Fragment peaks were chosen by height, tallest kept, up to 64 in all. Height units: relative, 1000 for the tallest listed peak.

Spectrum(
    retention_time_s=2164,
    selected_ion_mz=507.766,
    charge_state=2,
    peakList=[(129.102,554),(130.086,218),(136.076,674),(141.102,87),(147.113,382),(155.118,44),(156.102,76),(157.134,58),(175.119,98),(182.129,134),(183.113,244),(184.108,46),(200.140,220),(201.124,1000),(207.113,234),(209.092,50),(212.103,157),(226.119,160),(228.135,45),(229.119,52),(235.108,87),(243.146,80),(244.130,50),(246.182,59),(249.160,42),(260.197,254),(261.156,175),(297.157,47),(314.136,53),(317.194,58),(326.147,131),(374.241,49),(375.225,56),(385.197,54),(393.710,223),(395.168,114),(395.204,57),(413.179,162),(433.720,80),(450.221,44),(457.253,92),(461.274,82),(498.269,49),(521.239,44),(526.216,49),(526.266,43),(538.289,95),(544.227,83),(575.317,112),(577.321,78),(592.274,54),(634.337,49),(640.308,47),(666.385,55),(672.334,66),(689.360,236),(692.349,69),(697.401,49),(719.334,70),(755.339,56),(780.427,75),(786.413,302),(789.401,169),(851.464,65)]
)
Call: YANKYDLK
Assignment confidence: 0.99
Mods: none
Chemical formula: C47H71N11O14
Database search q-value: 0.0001
Organism: Fusobacterium nucleatum
Labelled peaks: 136.076 (imm Y), 129.102 (y1-H2O), 147.113 (y1), 260.197 (y2), 207.113 (a2), 130.086 (y1-NH3), 538.289 (y4), 235.108 (b2), 780.427 (y6), 851.464 (y7), 375.225 (y3), 755.339 (b6), 666.385 (y5), 640.308 (b5), 521.239 (int(NKYD))
Probable second peptide in the scan: DIPNNSINK (2+, m/z 507.76): 229.119 (b2), 261.156 (y2), 374.241 (y3), 461.274 (y4), 575.317 (y5), 689.360 (y6), 786.413 (y7)

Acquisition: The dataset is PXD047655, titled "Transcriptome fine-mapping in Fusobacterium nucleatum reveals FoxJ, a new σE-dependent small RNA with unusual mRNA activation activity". Material from Fusobacterium nucleatum subsp. nucleatum ATCC 23726 was analysed. Conditions of this sample: strain: ATCC 23726; material: cells; genome: NZ_CP028109.1. The protease used was trypsin. How were the spectra acquired? On Orbitrap Fusion, using HCD.